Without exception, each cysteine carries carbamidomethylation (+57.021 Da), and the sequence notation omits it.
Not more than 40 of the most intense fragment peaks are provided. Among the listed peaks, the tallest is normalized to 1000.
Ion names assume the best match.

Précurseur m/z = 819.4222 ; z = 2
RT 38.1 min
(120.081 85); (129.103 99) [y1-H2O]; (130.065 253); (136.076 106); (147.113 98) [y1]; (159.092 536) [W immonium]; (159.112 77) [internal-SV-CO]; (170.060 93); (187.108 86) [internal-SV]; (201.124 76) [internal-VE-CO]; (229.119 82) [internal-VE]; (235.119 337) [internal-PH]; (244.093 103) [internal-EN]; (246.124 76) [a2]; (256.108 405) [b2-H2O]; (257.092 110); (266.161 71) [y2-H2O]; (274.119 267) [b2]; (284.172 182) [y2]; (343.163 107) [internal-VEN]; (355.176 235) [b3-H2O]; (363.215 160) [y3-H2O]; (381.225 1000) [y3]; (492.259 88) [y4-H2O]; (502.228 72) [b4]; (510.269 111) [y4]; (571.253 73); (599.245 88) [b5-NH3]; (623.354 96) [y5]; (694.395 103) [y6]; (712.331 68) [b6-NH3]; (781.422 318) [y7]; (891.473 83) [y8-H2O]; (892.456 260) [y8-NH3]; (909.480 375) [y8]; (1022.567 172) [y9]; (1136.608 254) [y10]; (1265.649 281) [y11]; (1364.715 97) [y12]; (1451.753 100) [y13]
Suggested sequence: WSVENIQSALEPHK
Probability: 99%
Molecular formula: C73H112N20O23
Share of listed intensity explained: 90%
Backbone bonds with an ion: 13 of 13
Source protein: Apolipophorins (Q9U943)
Residues: 2442-2455
Measured neutral mass: 1636.830 Da
Stretches of unproven order: none

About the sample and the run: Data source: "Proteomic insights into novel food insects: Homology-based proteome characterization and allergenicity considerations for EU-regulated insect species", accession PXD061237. The sample: material: dried whole insect powder. The peptides result from digestion with trypsin. Measured on Q Exactive HF.